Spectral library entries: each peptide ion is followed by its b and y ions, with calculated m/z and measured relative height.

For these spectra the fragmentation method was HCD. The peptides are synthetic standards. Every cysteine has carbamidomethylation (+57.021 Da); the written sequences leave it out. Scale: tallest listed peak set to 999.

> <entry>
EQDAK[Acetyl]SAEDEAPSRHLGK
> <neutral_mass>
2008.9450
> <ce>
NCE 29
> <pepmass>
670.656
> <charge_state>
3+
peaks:
Masse 698.844 Int. 999 "y13^2"
Masse 783.897 Int. 470 "y14^2"
Masse 876.929 Int. 450 "y16^2"
Masse 655.328 Int. 240 "y12^2"
Masse 819.416 Int. 220 "y15^2"
Masse 794.463 Int. 140 "y7"
Masse 619.810 Int. 90 "y11^2"
Masse 258.108 Int. 50 "b2"
Masse 433.254 Int. 50 "y8^2"
Masse 497.775 Int. 50 "y9^2"
Masse 865.500 Int. 50 "y8"
Masse 204.134 Int. 40 "y2"
Masse 397.735 Int. 40 "y7^2"
Masse 555.289 Int. 40 "y10^2"
Masse 317.218 Int. 30 "y3"
Masse 994.543 Int. 30 "y9"
Masse 1109.570 Int. 30 "y10"
Masse 454.277 Int. 20 "y4"
Masse 1238.612 Int. 20 "y11"
Masse 1396.682 Int. 20 "y13"
END

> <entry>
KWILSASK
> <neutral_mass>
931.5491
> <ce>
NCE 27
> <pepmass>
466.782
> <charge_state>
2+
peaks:
Masse 804.461 Int. 999 "y7"
Masse 618.382 Int. 679 "y6"
Masse 505.298 Int. 290 "y5"
Masse 392.214 Int. 170 "y4"
Masse 147.113 Int. 110 "y1"
Masse 234.145 Int. 90 "y2"
Masse 786.451 Int. 90 "b7"
Masse 315.182 Int. 60 "b2"
Masse 428.266 Int. 60 "b3"
Masse 305.182 Int. 50 "y3"
Masse 699.419 Int. 40 "b6"
Masse 541.350 Int. 30 "b4"
Masse 628.382 Int. 20 "b5"
END

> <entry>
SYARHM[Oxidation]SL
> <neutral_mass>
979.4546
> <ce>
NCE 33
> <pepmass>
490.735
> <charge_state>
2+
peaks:
Masse 615.300 Int. 999 "b5"
Masse 381.671 Int. 958 "b6^2"
Masse 730.366 Int. 916 "y6"
Masse 425.187 Int. 624 "b7^2"
Masse 308.154 Int. 603 "b5^2"
Masse 478.241 Int. 500 "b4"
Masse 251.103 Int. 437 "b2"
Masse 219.134 Int. 375 "y2"
Masse 659.329 Int. 166 "y5"
Masse 366.169 Int. 146 "y3"
Masse 447.219 Int. 146 "y7^2"
Masse 132.102 Int. 125 "y1"
Masse 365.687 Int. 125 "y6^2"
Masse 762.335 Int. 125 "b6"
Masse 503.228 Int. 104 "y4"
Masse 110.071 Int. 83 "Imm-H"
Masse 322.140 Int. 83 "b3"
END

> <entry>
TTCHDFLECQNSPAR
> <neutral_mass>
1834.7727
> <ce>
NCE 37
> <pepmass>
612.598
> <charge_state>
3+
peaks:
Masse 544.284 Int. 999 "y5"
Masse 430.241 Int. 979 "y4"
Masse 175.119 Int. 679 "y1"
Masse 762.288 Int. 649 "b6"
Masse 615.219 Int. 569 "b5"
Masse 832.373 Int. 559 "y7"
Masse 672.342 Int. 539 "y6"
Masse 343.209 Int. 490 "y3"
Masse 875.372 Int. 380 "b7"
Masse 961.416 Int. 200 "y8"
Masse 1004.414 Int. 190 "b8"
Masse 172.108 Int. 40 "y3^2"
END

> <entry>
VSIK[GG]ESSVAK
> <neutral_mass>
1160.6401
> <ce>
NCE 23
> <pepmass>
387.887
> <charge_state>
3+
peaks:
Masse 531.793 Int. 999 "y9^2"
Masse 488.277 Int. 949 "y8^2"
Masse 431.735 Int. 619 "y7^2"
Masse 491.282 Int. 569 "y5"
Masse 620.325 Int. 509 "y6"
Masse 187.108 Int. 330 "b2"
Masse 404.250 Int. 310 "y4"
Masse 159.113 Int. 260 "y3^2"
Masse 862.463 Int. 230 "y7"
Masse 218.150 Int. 220 "y2"
Masse 271.668 Int. 180 "b4^2"
Masse 317.218 Int. 140 "y3"
Masse 147.113 Int. 110 "y1"
Masse 336.190 Int. 70 "b5^2"
Masse 246.145 Int. 50 "y5^2"
Masse 542.330 Int. 50 "b4"
Masse 671.372 Int. 40 "b5"
Masse 379.706 Int. 30 "b6^2"
Masse 508.275 Int. 30 "b9^2"
Masse 845.436 Int. 30 "b7"
Masse 202.629 Int. 20 "y4^2"
Masse 758.404 Int. 20 "b6"
Masse 300.192 Int. 10 "b3"
END

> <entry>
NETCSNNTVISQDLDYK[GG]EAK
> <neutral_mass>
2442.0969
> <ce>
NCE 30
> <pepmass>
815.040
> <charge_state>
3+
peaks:
Masse 1310.622 Int. 999 "y10"
Masse 244.093 Int. 859 "b2"
Masse 1095.532 Int. 679 "y8"
Masse 1423.706 Int. 589 "y11"
Masse 867.421 Int. 569 "y6"
Masse 752.394 Int. 559 "y5"
Masse 980.505 Int. 410 "y7"
Masse 589.330 Int. 370 "y4"
Masse 218.150 Int. 230 "y2"
Masse 655.815 Int. 210 "y10^2"
Masse 1223.590 Int. 210 "y9"
Masse 921.337 Int. 200 "b8"
Masse 345.140 Int. 190 "b3"
Masse 347.193 Int. 160 "y3"
Masse 147.113 Int. 130 "y1"
Masse 712.357 Int. 130 "y11^2"
Masse 1522.775 Int. 120 "y12"
Masse 1020.405 Int. 100 "b9"
Masse 612.299 Int. 80 "y9^2"
Masse 820.289 Int. 80 "b7"
Masse 706.246 Int. 60 "b6"
Masse 505.171 Int. 50 "b4"
Masse 869.436 Int. 50 "y14^2"
Masse 1623.822 Int. 50 "y13"
Masse 969.974 Int. 40 "y16^2"
Masse 1100.513 Int. 40 "y18^2"
Masse 761.891 Int. 30 "y12^2"
Masse 1049.989 Int. 30 "y17^2"
Masse 548.269 Int. 20 "y8^2"
END

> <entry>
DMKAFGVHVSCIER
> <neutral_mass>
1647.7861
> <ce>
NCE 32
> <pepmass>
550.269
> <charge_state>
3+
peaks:
Masse 664.308 Int. 999 "y5"
Masse 637.819 Int. 839 "y11^2"
Masse 763.377 Int. 639 "y6"
Masse 701.867 Int. 500 "y12^2"
Masse 450.721 Int. 430 "y7^2"
Masse 602.301 Int. 370 "y10^2"
Masse 900.436 Int. 350 "y7"
Masse 443.716 Int. 220 "b8^2"
Masse 749.365 Int. 210 "b7"
Masse 528.766 Int. 150 "y9^2"
Masse 175.119 Int. 140 "y1"
Masse 577.276 Int. 130 "y4"
Masse 446.207 Int. 80 "b4"
Masse 1056.526 Int. 70 "y9"
Masse 500.256 Int. 50 "y8^2"
Masse 247.075 Int. 40 "b2"
Masse 650.297 Int. 40 "b6"
Masse 886.424 Int. 40 "b8"
Masse 304.162 Int. 30 "y2"
Masse 417.246 Int. 30 "y3"
Masse 493.250 Int. 30 "b9^2"
Masse 1203.594 Int. 30 "y10"
Masse 767.387 Int. 20 "y13^2"
Masse 999.504 Int. 20 "y8"
END

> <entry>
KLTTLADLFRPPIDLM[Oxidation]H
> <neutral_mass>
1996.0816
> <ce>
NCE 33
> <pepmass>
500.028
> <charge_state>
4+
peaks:
Masse 156.077 Int. 999 "y1"
Masse 571.295 Int. 609 "y9^2"
Masse 557.366 Int. 509 "b5"
Masse 685.350 Int. 390 "y11^2"
Masse 444.282 Int. 370 "b4"
Masse 627.837 Int. 290 "y10^2"
Masse 743.430 Int. 260 "b7"
Masse 531.223 Int. 160 "y4"
Masse 720.869 Int. 150 "y12^2"
Masse 303.112 Int. 140 "y2"
Masse 580.345 Int. 140 "b10^2"
Masse 497.761 Int. 120 "y8^2"
Masse 416.196 Int. 100 "y3"
Masse 838.413 Int. 90 "y7"
Masse 343.234 Int. 80 "b3"
Masse 242.186 Int. 70 "b2"
Masse 387.233 Int. 40 "b10^3"
Masse 419.710 Int. 40 "y7^2"
Masse 314.705 Int. 30 "b6^2"
Masse 418.894 Int. 20 "y10^3"
Masse 741.360 Int. 10 "y6"
Masse 856.514 Int. 10 "b8"
END

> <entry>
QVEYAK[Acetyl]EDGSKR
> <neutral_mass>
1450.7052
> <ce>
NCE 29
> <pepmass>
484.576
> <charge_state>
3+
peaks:
Masse 466.743 Int. 999 "y8^2"
Masse 691.337 Int. 659 "y6"
Masse 548.275 Int. 609 "y9^2"
Masse 431.225 Int. 539 "y7^2"
Masse 562.294 Int. 480 "y5"
Masse 612.796 Int. 400 "y10^2"
Masse 447.267 Int. 340 "y4"
Masse 224.137 Int. 180 "y4^2"
Masse 861.442 Int. 180 "y7"
Masse 932.480 Int. 140 "y8"
Masse 281.651 Int. 130 "y5^2"
Masse 175.119 Int. 120 "y1"
Masse 346.172 Int. 120 "y6^2"
Masse 662.331 Int. 80 "y11^2"
Masse 228.134 Int. 70 "b2"
Masse 303.214 Int. 40 "y2"
Masse 390.246 Int. 40 "y3"
Masse 357.177 Int. 20 "b3"
END

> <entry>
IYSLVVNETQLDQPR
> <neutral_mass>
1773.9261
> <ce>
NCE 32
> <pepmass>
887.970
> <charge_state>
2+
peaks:
Masse 1199.601 Int. 999 "y10"
Masse 1100.533 Int. 769 "y9"
Masse 364.187 Int. 450 "b3"
Masse 400.230 Int. 430 "y3"
Masse 1298.670 Int. 370 "y11"
Masse 857.448 Int. 350 "y7"
Masse 272.172 Int. 290 "y2"
Masse 277.155 Int. 260 "b2"
Masse 986.490 Int. 230 "y8"
Masse 1498.786 Int. 200 "y13"
Masse 628.341 Int. 160 "y5"
Masse 515.257 Int. 130 "y4"
Masse 756.400 Int. 130 "y6"
Masse 576.339 Int. 80 "b5"
Masse 477.271 Int. 70 "b4"
Masse 1411.754 Int. 70 "y12"
Masse 175.119 Int. 60 "y1"
Masse 675.408 Int. 20 "b6"
Masse 918.493 Int. 10 "b8"
END

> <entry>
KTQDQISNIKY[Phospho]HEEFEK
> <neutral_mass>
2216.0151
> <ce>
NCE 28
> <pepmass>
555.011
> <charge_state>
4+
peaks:
Masse 752.329 Int. 999 "y11^2"
Masse 601.294 Int. 480 "b5"
Masse 708.813 Int. 340 "y10^2"
Masse 595.250 Int. 270 "y8^2"
Masse 696.981 Int. 240 "y16^3"
Masse 147.113 Int. 230 "y1"
Masse 501.889 Int. 230 "y11^3"
Masse 930.414 Int. 230 "y14^2"
Masse 651.792 Int. 220 "y9^2"
Masse 690.977 Int. 200 "b16^3"
Masse 808.871 Int. 200 "y12^2"
Masse 473.235 Int. 160 "b4"
Masse 714.378 Int. 130 "b6"
Masse 301.151 Int. 120 "b5^2"
Masse 423.224 Int. 120 "y3"
Masse 1061.398 Int. 110 "y7"
Masse 681.309 Int. 100 "y5"
Masse 552.266 Int. 90 "y4"
Masse 434.864 Int. 80 "y9^3"
Masse 555.926 Int. 80 "b13^3"
Masse 598.940 Int. 50 "b14^3"
Masse 276.155 Int. 40 "y2"
Masse 401.209 Int. 40 "b7^2"
Masse 472.878 Int. 40 "y10^3"
Masse 512.912 Int. 40 "b12^3"
Masse 531.202 Int. 40 "y7^2"
Masse 801.410 Int. 40 "b7"
Masse 915.453 Int. 40 "b8"
Masse 409.688 Int. 30 "y6^2"
Masse 647.963 Int. 30 "b15^3"
Masse 1189.493 Int. 30 "y8"
END

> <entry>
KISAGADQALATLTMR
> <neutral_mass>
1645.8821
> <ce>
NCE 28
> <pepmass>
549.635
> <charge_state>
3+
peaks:
Masse 692.376 Int. 999 "y6"
Masse 842.437 Int. 649 "b9"
Masse 621.339 Int. 549 "y5"
Masse 175.119 Int. 300 "y1"
Masse 771.400 Int. 300 "b8"
Masse 407.207 Int. 250 "y3"
Masse 421.722 Int. 250 "b9^2"
Masse 805.460 Int. 250 "y7"
Masse 520.291 Int. 200 "y4"
Masse 386.203 Int. 150 "b8^2"
Masse 528.314 Int. 150 "b6"
Masse 242.186 Int. 100 "b2"
Masse 564.306 Int. 100 "b12^2"
Masse 643.341 Int. 100 "b7"
Masse 759.901 Int. 100 "y15^2"
Masse 876.497 Int. 100 "y8"
Masse 955.521 Int. 100 "b10"
Masse 322.174 Int. 50 "b7^2"
END

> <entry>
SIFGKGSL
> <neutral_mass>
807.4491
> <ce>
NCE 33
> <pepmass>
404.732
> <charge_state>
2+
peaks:
Masse 608.340 Int. 999 "y6"
Masse 404.250 Int. 559 "y4"
Masse 461.272 Int. 539 "y5"
Masse 201.123 Int. 290 "b2"
Masse 590.330 Int. 230 "b6"
Masse 132.102 Int. 60 "y1"
Masse 276.155 Int. 40 "y3"
Masse 304.674 Int. 40 "y6^2"
Masse 219.134 Int. 30 "y2"
Masse 348.192 Int. 30 "b3"
END

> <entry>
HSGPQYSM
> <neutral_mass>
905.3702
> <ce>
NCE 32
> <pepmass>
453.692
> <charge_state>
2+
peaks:
Masse 507.231 Int. 999 "b5"
Masse 150.058 Int. 759 "y1"
Masse 237.090 Int. 559 "y2"
Masse 670.294 Int. 300 "b6"
Masse 225.098 Int. 270 "b2"
Masse 282.120 Int. 210 "b3"
Masse 625.265 Int. 90 "y5"
Masse 254.119 Int. 80 "b5^2"
Masse 757.326 Int. 60 "b7"
Masse 379.167 Int. 40 "b7^2"
Masse 400.154 Int. 30 "y3"
END